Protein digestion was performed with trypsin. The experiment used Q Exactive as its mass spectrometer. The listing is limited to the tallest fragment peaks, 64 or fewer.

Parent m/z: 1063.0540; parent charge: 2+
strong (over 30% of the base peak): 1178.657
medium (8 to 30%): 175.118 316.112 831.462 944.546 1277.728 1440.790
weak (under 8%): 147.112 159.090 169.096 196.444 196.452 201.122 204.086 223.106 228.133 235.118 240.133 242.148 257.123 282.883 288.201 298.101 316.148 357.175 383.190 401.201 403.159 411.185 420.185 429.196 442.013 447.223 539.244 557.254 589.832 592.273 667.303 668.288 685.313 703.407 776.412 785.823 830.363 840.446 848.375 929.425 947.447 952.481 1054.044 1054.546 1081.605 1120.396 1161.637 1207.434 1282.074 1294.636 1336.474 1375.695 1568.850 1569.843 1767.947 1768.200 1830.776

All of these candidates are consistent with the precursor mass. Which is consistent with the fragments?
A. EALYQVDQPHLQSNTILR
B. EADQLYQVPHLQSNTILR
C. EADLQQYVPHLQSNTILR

The answer is EADLQQYVPHLQSNTILR, option C. How many b and y ions match? 10 for A, 15 for B and 18 for C.

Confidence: almost certain
Labelled peaks: 175.118 is y1 | 235.118 is internal-PH | 242.148 is internal-LQ | 257.123 is internal-QQ | 288.201 is y2 | 298.101 is b3-H2O | 316.112 is b3 | 357.175 is internal-DLQ | 401.201 is a4 | 411.185 is b4-H2O | 420.185 is internal-QQY | 429.196 is b4 | 539.244 is b5-H2O | 557.254 is b5 | 589.832 is y10++ | 667.303 is b6-H2O | 668.288 is b6-NH3 | 685.313 is b6 | 703.407 is y6 | 776.412 is y13-NH3++ | 830.363 is b7-H2O | 831.462 is y7 | 840.446 is y14-NH3++ | 848.375 is b7 | 929.425 is b8-H2O | 944.546 is y8 | 947.447 is b8 | 1054.044 is prec-H2O++ | 1054.546 is prec-NH3++ | 1081.605 is y9 | 1161.637 is y10-NH3 | 1178.657 is y10 | 1277.728 is y11 | 1294.636 is b11 | 1440.790 is y12 | 1568.850 is y13 | 1569.843 is y13 isotope